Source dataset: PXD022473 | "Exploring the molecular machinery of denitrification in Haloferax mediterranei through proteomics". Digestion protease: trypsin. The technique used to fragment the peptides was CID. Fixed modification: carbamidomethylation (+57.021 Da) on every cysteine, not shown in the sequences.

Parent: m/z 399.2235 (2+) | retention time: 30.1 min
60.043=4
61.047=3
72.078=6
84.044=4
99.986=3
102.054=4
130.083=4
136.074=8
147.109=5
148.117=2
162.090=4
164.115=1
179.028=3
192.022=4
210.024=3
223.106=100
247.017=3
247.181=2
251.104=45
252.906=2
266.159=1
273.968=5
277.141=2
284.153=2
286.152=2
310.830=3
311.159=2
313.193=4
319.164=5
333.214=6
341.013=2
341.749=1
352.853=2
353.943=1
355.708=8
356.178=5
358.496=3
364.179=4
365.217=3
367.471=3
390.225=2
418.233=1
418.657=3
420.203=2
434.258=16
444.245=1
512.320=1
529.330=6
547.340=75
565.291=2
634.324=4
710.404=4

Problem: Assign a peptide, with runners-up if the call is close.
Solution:
* SYLTSVK	0.95

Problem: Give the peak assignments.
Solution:
| m/z | ion |
|---|---|
| 333.214 | y3 +SVK |
| 434.258 | y4 +T |
| 547.340 | y5 +L |
| 710.404 | y6 +Y |
| 355.708 | y6^2 |
| 251.104 | b2 +SY |
| 529.330 | y5-H2O |
| 223.106 | a2 |
| 390.225 | prec-H2O^2 |
| 136.074 | Y immonium |

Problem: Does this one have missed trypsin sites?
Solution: None were missed.

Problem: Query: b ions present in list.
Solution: b2.

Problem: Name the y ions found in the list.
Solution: y3, y4, y5 and y6.

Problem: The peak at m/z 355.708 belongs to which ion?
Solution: The peak at m/z 355.708 is y6^2: the last 6 residues (YLTSVK), charge 2+.